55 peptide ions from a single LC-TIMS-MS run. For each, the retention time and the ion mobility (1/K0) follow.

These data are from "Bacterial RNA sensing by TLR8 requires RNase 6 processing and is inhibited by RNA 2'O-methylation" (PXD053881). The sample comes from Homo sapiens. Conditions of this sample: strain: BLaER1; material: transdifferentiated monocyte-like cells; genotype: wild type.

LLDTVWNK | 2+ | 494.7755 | 28.0 min | 0.832
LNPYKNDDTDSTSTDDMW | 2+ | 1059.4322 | 54.2 min | 1.160
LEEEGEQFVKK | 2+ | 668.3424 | 18.6 min | 0.973
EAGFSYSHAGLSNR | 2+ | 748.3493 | 25.5 min | 1.001
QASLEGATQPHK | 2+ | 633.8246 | 32.2 min | 0.945
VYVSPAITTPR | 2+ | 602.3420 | 38.7 min | 0.934
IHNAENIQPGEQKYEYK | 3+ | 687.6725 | 18.3 min | 0.869
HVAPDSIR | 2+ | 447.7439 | 7.5 min | 0.835
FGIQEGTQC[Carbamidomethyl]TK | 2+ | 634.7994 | 21.2 min | 0.902
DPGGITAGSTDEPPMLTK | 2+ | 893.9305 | 53.9 min | 1.073
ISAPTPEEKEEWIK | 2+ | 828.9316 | 42.1 min | 1.081
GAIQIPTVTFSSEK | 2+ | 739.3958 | 54.7 min | 1.000
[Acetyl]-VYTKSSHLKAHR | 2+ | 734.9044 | 14.1 min | 1.073
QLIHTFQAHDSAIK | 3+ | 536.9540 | 25.8 min | 0.816
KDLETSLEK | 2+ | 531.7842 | 7.0 min | 0.868
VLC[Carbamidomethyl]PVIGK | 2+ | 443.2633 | 31.6 min | 0.755
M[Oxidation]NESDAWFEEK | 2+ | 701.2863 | 40.8 min | 0.949
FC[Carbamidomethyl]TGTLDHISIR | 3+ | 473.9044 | 48.8 min | 0.763
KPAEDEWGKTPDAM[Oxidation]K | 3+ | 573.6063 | 11.3 min | 0.854
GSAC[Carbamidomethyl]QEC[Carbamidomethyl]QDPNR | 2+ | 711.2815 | 4.3 min | 0.938
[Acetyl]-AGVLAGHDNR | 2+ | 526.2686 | 8.7 min | 0.863
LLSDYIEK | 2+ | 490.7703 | 42.8 min | 0.837
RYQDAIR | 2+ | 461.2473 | 7.2 min | 0.796
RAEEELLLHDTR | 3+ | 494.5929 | 22.5 min | 0.796
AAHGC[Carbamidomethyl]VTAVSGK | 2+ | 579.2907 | 6.1 min | 0.893
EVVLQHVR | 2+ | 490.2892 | 12.5 min | 0.831
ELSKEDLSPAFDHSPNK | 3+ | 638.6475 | 32.4 min | 0.857
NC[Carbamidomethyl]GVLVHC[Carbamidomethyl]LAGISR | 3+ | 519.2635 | 47.5 min | 0.802
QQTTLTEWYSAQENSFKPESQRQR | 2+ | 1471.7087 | 46.0 min | 1.435
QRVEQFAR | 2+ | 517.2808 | 7.9 min | 0.865
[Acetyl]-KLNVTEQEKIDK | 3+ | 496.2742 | 20.7 min | 0.815
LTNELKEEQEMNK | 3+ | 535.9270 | 17.6 min | 0.806
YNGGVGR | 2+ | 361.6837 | 4.5 min | 0.710
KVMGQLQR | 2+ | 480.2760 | 7.5 min | 0.817
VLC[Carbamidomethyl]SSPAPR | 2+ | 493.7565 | 10.4 min | 0.823
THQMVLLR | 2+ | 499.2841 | 19.4 min | 0.855
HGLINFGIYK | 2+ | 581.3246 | 54.3 min | 0.907
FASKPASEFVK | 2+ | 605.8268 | 21.1 min | 0.921
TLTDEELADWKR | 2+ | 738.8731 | 45.2 min | 1.015
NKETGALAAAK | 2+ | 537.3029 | 6.8 min | 0.860
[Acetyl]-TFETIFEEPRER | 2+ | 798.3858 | 50.0 min | 1.022
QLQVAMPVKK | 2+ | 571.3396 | 25.2 min | 0.882
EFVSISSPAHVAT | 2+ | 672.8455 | 51.8 min | 0.950
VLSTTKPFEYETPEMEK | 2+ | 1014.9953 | 49.0 min | 1.165
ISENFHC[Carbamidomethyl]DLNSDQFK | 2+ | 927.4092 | 43.4 min | 1.079
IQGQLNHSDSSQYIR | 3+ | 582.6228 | 20.8 min | 0.838
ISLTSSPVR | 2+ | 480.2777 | 11.6 min | 0.805
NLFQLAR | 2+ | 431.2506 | 50.3 min | 0.774
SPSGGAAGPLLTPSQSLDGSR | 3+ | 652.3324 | 51.9 min | 0.927
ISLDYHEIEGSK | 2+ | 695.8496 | 44.7 min | 0.973
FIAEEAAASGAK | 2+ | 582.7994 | 22.3 min | 0.890
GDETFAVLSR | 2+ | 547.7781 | 46.2 min | 0.877
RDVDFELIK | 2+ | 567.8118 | 44.8 min | 0.892
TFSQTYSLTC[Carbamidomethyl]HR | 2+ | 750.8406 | 27.4 min | 1.009
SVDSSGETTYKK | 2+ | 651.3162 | 6.2 min | 0.932